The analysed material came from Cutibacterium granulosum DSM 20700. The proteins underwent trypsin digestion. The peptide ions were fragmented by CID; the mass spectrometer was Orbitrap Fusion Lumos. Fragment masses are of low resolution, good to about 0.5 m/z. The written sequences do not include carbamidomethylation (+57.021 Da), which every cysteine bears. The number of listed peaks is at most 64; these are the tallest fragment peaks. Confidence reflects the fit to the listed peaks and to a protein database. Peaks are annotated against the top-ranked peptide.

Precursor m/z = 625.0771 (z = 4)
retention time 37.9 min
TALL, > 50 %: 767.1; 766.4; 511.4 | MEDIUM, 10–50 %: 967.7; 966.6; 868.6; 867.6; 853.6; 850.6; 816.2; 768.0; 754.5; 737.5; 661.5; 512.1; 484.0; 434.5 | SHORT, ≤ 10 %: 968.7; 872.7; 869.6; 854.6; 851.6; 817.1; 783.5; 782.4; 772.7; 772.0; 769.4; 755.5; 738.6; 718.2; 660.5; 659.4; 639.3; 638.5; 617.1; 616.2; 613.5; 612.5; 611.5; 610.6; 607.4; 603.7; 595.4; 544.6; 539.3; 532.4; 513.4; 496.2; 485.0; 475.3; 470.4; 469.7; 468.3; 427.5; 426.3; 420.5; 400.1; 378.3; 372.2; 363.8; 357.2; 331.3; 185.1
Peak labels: [(660.5, "y12++"), (766.4, "y14++ +PD"), (511.4, "y14+++"), (816.2, "y15++ +V"), (544.6, "y15+++"), (772.0, "y21+++"), (185.1, "b2 +AI"), (754.5, "b7"), (867.6, "b8 +I"), (434.5, "b8++"), (966.6, "b9 +V"), (484.0, "b9++"), (737.5, "b7-NH3"), (850.6, "b8-NH3"), (738.6, "b7-NH3 M+1"), (755.5, "b7 M+1"), (851.6, "b8-NH3 M+1"), (868.6, "b8 M+1"), (967.7, "b9 M+1")]
Interpretation: AILDKNVIVPDGAQVGVDHEHDR [very likely, 90%]
Modifications: none
Chemical formula: C107H173N33O36
Calculated mass: 2496.2721 Da
Precursor mass error: +2.9 ppm
Backbone bonds with an ion: 5 of 22
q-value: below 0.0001
Organism: Cutibacterium granulosum
Order not fixed by the main ion series: A1-I2, L3-V7, P10-D11, G12-R23